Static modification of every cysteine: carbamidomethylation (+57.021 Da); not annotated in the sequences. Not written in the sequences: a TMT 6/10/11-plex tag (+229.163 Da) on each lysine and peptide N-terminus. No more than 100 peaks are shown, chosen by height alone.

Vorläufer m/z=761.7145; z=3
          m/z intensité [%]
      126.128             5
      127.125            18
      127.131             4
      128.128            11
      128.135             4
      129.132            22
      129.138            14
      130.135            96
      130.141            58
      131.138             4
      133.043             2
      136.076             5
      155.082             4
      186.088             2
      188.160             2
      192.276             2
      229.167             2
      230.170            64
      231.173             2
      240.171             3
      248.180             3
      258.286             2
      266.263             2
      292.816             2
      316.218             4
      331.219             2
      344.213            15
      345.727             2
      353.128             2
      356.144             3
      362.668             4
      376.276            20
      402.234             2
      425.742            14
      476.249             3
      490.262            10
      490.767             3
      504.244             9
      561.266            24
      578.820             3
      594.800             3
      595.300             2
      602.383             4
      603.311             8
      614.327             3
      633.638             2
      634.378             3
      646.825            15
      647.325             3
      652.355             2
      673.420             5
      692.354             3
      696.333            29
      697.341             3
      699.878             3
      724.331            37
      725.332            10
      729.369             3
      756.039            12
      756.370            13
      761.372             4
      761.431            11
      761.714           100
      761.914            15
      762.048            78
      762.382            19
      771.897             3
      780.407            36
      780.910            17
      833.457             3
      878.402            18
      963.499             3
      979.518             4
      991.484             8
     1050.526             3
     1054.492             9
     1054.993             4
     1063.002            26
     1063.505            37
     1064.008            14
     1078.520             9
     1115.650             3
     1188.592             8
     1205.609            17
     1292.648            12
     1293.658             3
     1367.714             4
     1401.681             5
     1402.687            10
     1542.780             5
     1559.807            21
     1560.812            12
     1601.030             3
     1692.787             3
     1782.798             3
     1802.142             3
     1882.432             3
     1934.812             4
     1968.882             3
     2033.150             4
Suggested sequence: NCGYPGISPEECASRK
Confidence: confident
Modified residues: only the fixed ones; Calculated mass: 2282.1189 Da; Cleavages seen: 11 of 15; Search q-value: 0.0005; From protein: Trefoil factor 2 (TFF2, Q03403); Protein positions: 90-105; Organism: Homo sapiens; Observed mass: 2282.122 Da; Order not shown by the fragments: P5-G6, P9-E10, A13-R15
Explained peaks: reporter ion (126.128) | reporter ion (127.125) | reporter ion (127.131) | reporter ion (128.128) | reporter ion (128.135) | reporter ion (129.132) | reporter ion (129.138) | reporter ion (130.135) | reporter ion (130.141) | reporter ion (131.138) | C(cam) immonium (133.043) | Y immonium (136.076) | int(PG) (155.082) | whole tag (230.170) | whole tag+i (231.173) | a1 (316.218) | b1 (344.213) | y4^2 (345.727) | int(PEE) (356.144) | y1 (376.276) | y5^2 (425.742) | a2 (476.249) | y6^2 (490.262) | y6^2+i (490.767) | b2 (504.244) | b3 (561.266) | y8-NH3^2 (594.800) | y8-NH3^2+i (595.300) | y3-NH3 (602.383) | y8^2 (603.311) | y9^2 (646.825) | y9^2+i (647.325) | y4-NH3 (673.420) | a4 (696.333) | a4+i (697.341) | b4 (724.331) | b4+i (725.332) | prec-NH3^3 (756.039) | prec-NH3^3+i (756.370) | prec^3 (761.714) | prec^3+i (762.048) | prec^3+2i (762.382) | y12-NH3^2 (771.897) | y12^2 (780.407) | y12^2+i (780.910) | y5-NH3 (833.457) | b6 (878.402) | y6 (979.518) | b7 (991.484) | a8 (1050.526) | b8 (1078.520) | y8-NH3 (1188.592) | y8 (1205.609) | y9 (1292.648) | y9+i (1293.658) | y12-NH3 (1542.780) | y12 (1559.807) | y12+i (1560.812)

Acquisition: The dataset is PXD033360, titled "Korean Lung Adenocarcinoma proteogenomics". Source organism: Homo sapiens. Conditions of this sample: material: lung tissue; clinical group: never-smoker lung adenocarcinoma without EGFR or ALK alteration; extract: tryptic peptides, high-pH reversed-phase fraction, global proteome; fraction: 12. The peptides come from proteins digested with trypsin. Tandem mass spectra were obtained on Q Exactive by means of HCD fragmentation.